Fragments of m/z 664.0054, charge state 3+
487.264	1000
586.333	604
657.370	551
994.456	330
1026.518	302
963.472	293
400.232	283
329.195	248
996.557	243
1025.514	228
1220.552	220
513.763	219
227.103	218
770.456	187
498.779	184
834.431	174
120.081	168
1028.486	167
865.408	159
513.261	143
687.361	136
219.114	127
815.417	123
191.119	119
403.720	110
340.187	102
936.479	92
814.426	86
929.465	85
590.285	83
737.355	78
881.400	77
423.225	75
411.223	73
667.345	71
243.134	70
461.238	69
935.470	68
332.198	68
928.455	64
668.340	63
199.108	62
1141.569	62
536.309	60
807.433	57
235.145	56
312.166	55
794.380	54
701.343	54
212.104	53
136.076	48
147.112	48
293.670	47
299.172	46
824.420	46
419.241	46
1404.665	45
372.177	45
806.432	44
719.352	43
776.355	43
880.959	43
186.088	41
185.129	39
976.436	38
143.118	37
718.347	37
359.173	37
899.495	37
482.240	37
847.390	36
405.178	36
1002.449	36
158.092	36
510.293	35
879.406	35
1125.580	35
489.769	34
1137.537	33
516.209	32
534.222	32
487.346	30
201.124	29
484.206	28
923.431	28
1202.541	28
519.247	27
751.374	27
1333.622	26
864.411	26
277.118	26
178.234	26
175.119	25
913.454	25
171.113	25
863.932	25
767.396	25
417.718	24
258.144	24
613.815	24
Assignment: AFLEEFGAEPELAVSAPGR (99%)
PTMs: none | Molecular formula: C90H136N22O29 | Error: +5.0 ppm | Measured neutral mass: 1988.994 Da | Order not fixed by the main ion series: A1-F2, P17-G18
Marked peaks:
* 175.119 = y1+
* 329.195 = y3+
* 400.232 = y4+
* 487.264 = y5+
* 586.333 = y6+
* 293.670 = y6++
* 657.370 = y7+
* 770.456 = y8+
* 899.495 = y9+
* 996.557 = y10+
* 498.779 = y10++
* 219.114 = b2+
* 332.198 = b3+
* 461.238 = b4+
* 590.285 = b5+
* 737.355 = b6+
* 794.380 = b7+
* 865.408 = b8+
* 994.456 = b9+
* 1220.552 = b11+
* 1404.665 = b13+
* 158.092 = y1-NH3+
* 312.166 = y3-NH3+
* 489.769 = y10-H2O++
* 976.436 = b9-H2O+
* 1202.541 = b11-H2O+
* 191.119 = a2+
* 143.118 = int(AV-CO)
* 171.113 = int(AV)
* 185.129 = int(LA)
* 199.108 = int(EP-CO)
* 227.103 = int(EP)
* 243.134 = int(LE)
* 258.144 = int(AVS)
* 277.118 = int(EF)
* 340.187 = int(PEL)
* 372.177 = int(LEE)
* 405.178 = int(EFGA)
* 411.223 = int(PELA)
* 510.293 = int(PELAV)
* 519.247 = int(FLEE)
* 120.081 = immonium F
Further peaks fit a co-eluting peptide: YVRPGGGFEPNFMLFEK (3+), giving y1+ 147.112, b3+ 419.241, y3+ 423.225, y4+ 536.309, b7+ 687.361, y6+ 814.426, b8+ 834.431, b9+ 963.472, y8+ 1025.514

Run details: Proteolysis was carried out with trypsin. The peptide ions were fragmented by HCD; the mass spectrometer was Orbitrap Fusion Lumos.